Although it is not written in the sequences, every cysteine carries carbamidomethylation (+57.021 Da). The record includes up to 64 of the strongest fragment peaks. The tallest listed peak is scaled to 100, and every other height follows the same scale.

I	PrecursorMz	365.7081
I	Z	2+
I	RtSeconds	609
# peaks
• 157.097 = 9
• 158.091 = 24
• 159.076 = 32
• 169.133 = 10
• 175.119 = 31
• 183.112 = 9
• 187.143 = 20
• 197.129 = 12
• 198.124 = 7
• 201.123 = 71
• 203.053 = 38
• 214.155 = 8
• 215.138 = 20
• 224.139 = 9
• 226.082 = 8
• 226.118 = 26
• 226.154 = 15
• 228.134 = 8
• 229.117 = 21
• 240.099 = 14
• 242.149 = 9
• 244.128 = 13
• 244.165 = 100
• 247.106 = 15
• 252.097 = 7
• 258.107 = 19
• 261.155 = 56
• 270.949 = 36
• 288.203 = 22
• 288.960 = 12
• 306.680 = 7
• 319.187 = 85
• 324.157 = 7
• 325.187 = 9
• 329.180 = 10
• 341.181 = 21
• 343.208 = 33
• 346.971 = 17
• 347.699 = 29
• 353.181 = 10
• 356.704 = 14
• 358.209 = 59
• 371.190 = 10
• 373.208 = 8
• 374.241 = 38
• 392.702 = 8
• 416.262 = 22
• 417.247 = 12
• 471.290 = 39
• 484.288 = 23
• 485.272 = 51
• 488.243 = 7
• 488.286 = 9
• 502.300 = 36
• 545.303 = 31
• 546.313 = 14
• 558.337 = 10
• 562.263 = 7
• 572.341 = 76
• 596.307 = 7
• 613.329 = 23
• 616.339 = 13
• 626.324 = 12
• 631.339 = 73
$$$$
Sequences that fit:
1. GTTINPK (confidence 90%)
Calculated monoisotopic mass: 729.4021 Da
Precursor mass error: -0.6 ppm
Matched intensity: 25%
Cleavages seen: 4 of 6
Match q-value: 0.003
Measured neutral mass: 729.402 Da
Order not shown by the fragments: G1-T2, P6-K7
Fragment annotation:
159.076: b2
226.154: y2-H2O
244.165: y2
325.187: int(INP)
329.180: int(TIN)
341.181: y3-NH3
356.704: precursor-H2O++
358.209: y3
373.208: b4
471.290: y4
572.341: y5

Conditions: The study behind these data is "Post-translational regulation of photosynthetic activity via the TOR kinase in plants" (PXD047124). Species of origin: Nicotiana benthamiana. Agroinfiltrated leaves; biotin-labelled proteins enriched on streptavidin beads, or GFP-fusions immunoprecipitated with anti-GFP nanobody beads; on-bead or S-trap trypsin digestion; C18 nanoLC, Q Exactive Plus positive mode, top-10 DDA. Digest: trypsin. Note that fragmentation was by HCD.